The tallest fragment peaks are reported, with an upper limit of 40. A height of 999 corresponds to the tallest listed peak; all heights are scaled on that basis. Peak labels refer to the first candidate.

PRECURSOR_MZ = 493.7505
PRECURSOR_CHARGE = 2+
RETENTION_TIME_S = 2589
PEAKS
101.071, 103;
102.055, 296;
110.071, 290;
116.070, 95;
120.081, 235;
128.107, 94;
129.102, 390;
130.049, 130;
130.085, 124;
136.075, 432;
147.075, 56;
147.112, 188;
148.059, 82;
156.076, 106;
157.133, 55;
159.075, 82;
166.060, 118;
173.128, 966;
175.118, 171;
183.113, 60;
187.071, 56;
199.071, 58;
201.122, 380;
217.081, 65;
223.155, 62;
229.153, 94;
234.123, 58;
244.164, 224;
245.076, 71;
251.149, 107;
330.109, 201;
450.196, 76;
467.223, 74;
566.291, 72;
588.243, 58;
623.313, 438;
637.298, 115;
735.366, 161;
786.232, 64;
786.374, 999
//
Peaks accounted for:
ion	m/z
y1 +R	175.118
y3 +YE	467.223
y4 +V	566.291
y5 +G	623.313
y6 +Y	786.374
b2 +TV	201.122
y3-17	450.196
b2-18	183.113
a2	173.128
Imm-E	102.055
Imm-Y	136.075
First choice: TVYGVYER (0.99)
PTMs: none | Chemical formula: C45H67N11O14 | Error: -0.5 ppm | Bonds covered: 5 of 7 | Protein match: DUF2007 domain-containing protein (GXM18_15405, A0ABX6JDK2) | Protein's organism: Blautia producta | Precursor neutral mass: 985.486 Da | Order not shown by the fragments: T1-V2, Y6-E7

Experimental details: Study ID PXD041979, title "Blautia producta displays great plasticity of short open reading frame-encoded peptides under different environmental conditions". Sample from Blautia producta ATCC 27340 = DSM 2950. Sample details: strain: DSM 2950; genome: CP039126; material: cells; time: exponential phase; medium: YCFA; extract: low-molecular-weight fraction, basic depletion (ACN/TEAB). Protein digestion was performed with trypsin. The peptide ions were fragmented by HCD.